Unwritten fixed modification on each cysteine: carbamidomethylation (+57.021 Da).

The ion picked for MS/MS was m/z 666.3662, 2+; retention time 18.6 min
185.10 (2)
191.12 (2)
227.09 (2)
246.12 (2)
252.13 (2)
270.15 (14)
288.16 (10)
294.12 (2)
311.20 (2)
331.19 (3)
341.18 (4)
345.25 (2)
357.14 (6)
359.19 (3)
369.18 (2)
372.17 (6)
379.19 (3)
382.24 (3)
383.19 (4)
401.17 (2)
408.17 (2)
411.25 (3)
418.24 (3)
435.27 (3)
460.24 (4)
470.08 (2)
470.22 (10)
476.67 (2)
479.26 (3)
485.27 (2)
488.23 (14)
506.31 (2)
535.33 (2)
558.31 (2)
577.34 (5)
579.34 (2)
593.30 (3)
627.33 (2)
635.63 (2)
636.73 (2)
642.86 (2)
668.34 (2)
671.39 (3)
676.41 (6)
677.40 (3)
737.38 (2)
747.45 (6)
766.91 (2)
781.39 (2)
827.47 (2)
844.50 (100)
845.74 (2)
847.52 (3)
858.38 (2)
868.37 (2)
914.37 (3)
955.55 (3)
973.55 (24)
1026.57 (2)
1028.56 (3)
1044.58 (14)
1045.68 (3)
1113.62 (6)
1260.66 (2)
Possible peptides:
1. SSLAEPAVAAFLR (confident)
Modified residues: none
Elemental formula: C60H98N16O18
Error: -5.0 ppm
Intensity explained: 69%
Species: Halobacterium salinarum
Order not fixed by the main ion series: F11-R13
Annotation: 435.27 y3; 506.31 y4; 577.34 y5; 676.41 y6; 747.45 y7; 844.50 y8; 973.55 y9; 1044.58 y10; 579.34 y11 2+; 288.16 b3; 359.19 b4; 488.23 b5; 418.24 y3-NH3; 827.47 y8-NH3; 955.55 y9-H2O; 1026.57 y10-H2O; 270.15 b3-H2O; 341.18 b4-H2O; 470.22 b5-H2O; 737.38 b8-H2O; 331.19 a4; 460.24 a5

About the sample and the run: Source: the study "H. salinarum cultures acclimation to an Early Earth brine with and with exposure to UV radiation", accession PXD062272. The sample under study is from Halobacterium salinarum NRC-1. Conditions of this sample: strain: NRC-1; material: cell envelope extract; extract: cell envelope proteins, tryptic digest. Proteins were digested with trypsin. The instrument in this experiment was maXis.